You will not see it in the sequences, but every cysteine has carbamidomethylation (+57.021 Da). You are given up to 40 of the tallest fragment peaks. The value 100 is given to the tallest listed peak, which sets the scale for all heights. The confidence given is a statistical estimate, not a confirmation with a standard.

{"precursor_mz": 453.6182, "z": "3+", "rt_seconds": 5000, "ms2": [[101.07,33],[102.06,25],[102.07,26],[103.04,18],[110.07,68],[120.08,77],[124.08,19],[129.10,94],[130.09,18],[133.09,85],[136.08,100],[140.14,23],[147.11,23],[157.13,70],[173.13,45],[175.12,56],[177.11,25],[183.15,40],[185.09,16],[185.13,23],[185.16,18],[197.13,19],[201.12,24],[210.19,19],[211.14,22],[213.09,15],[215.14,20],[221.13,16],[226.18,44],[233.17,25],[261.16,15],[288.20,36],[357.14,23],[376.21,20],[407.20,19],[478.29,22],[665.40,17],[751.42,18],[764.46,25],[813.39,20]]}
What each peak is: 147.11 [y1 +K], 665.40 [y6], 764.46 [y7 +V], 185.13 [b2 +AI], 129.10 [y1-H2O], 130.09 [y1-NH3], 157.13 [a2], 136.08 [imm(Y)]
Candidate: AIVTPIVGAVYKK
Match confidence: highly likely
Formula: C65H111N15O16 | Monoisotopic mass: 1357.8333 Da | Precursor error: -0.4 ppm | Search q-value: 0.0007 | Organism: Mycolicibacterium smegmatis | Order taken from the database: A1-I2, V3-I6, G8-K12

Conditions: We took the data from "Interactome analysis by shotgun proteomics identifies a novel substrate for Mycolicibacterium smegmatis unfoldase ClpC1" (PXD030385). Sample origin: Mycolicibacterium smegmatis MC2 155. Interactome of the ClpC1 unfoldase in Mycolicibacterium smegmatis was profiled by co-immunoprecipitation of FLAG-tagged ClpC1 constructs and LC-MS/MS. Constructs were wild type, a Walker B trap mutant, the N-terminal domain only and the core without the N-terminal domain, with an empty-vector control, in biological triplicates. Digested with trypsin. The instrument used was Q Exactive.